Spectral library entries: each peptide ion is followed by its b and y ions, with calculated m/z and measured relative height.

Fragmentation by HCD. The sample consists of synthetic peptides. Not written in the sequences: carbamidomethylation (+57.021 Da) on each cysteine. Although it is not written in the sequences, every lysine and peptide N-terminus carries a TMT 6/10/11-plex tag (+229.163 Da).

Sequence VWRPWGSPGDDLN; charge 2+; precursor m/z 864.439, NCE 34
133.061 / 40 y(1)
246.145 / 20 y(2)
329.239 / 110 b(1)
515.318 / 20 b(2)
549.806 / 70 b(7)++
598.332 / 20 b(8)++
626.843 / 30 b(9)++
630.273 / 120 y(6)
671.419 / 70 b(3)
684.357 / 430 b(10)++
741.870 / 999 b(11)++
798.412 / 160 b(12)++
954.551 / 20 b(5)
1057.458 / 20 y(10)
1098.605 / 70 b(7)
1213.560 / 10 y(11)
1399.639 / 40 y(12)
1482.733 / 40 b(11)

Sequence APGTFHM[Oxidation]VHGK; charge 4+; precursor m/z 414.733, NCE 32
285.682 / 390 y(3)++
301.207 / 819 b(1)
318.511 / 220 y(6)+++
335.216 / 90 y(4)++
367.534 / 70 y(7)+++
376.276 / 509 y(1)
408.734 / 260 y(5)++
420.732 / 210 b(6)++
433.297 / 999 y(2)
455.282 / 719 b(3)
477.263 / 490 y(6)++
494.250 / 180 b(7)++
550.797 / 110 y(7)++
556.329 / 589 b(4)
570.356 / 430 y(3)
601.321 / 50 y(8)++
669.424 / 230 y(4)
703.398 / 170 b(5)

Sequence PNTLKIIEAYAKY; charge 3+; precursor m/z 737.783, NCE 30
441.266 / 91 b(2)
506.831 / 500 b(5)++
539.339 / 227 y(2)
542.314 / 45 b(3)
563.373 / 863 b(6)++
610.376 / 363 y(3)
619.915 / 908 b(7)++
655.398 / 91 b(4)
684.437 / 999 b(8)++
719.955 / 681 b(9)++
773.440 / 318 y(4)
778.976 / 136 y(9)++
801.487 / 363 b(10)++
835.518 / 91 y(10)++
837.006 / 182 b(11)++
844.477 / 318 y(5)
886.042 / 91 y(11)++
973.519 / 363 y(6)
1086.603 / 182 y(7)
1199.687 / 91 y(8)

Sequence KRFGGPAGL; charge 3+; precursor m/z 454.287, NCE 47
132.102 / 999 y(1)
189.123 / 333 y(2)
260.160 / 28 y(3)
294.218 / 97 b(1)++
357.213 / 28 y(4)
372.268 / 125 b(2)++
445.802 / 42 b(3)++
474.313 / 486 b(4)++
502.824 / 444 b(5)++
551.350 / 180 b(6)++
586.869 / 55 b(7)++
587.428 / 42 b(1)